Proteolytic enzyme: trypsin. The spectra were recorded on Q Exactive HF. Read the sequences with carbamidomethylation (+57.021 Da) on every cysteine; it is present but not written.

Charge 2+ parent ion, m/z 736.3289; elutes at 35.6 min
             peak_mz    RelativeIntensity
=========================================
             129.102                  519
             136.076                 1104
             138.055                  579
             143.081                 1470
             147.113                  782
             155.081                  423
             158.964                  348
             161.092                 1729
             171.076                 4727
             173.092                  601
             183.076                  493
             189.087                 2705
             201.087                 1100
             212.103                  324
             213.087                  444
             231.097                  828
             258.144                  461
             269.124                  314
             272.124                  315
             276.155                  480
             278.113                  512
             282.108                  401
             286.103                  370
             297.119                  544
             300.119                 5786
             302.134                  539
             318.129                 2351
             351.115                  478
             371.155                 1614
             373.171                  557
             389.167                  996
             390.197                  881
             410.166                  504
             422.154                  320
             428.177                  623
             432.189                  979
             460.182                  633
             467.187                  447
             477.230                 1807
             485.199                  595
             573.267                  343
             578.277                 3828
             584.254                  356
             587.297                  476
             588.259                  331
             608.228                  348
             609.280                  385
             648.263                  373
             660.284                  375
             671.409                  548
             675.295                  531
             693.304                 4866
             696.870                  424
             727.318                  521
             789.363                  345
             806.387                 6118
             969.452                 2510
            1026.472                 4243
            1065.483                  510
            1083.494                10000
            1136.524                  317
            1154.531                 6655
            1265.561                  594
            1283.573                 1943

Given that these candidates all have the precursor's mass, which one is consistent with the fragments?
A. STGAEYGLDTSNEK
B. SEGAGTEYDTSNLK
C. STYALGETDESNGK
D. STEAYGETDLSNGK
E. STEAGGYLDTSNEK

E, sequence STEAGGYLDTSNEK. Compare the matched b and y ions: 10 for A, 2 for B, 3 for C, 7 for D and 15 for E.

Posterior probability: 99%
Fragment ions:
ion	m/z
y1	147.113
y2	276.155
y3	390.197
y4	477.230
y5	578.277
y6	693.304
y7	806.387
y8	969.452
y9	1026.472
y10	1083.494
y11	1154.531
y12	1283.573
b2	189.087
b3	318.129
b4	389.167
y1-H2O	129.102
y2-H2O	258.144
y3-NH3	373.171
y6-H2O	675.295
y7-NH3	789.363
y10-H2O	1065.483
y11-H2O	1136.524
y12-H2O	1265.561
b2-H2O	171.076
b3-H2O	300.119
b4-H2O	371.155
b5-H2O	428.177
b6-H2O	485.199
b7-H2O	648.263
a2	161.092
p-H2O++	727.318
int. EA-CO	173.092
int. EA-H2O	183.076
int. EA	201.087
int. TE-H2O	213.087
int. TE	231.097
int. GGY	278.113
int. TEA	302.134
imm Y	136.076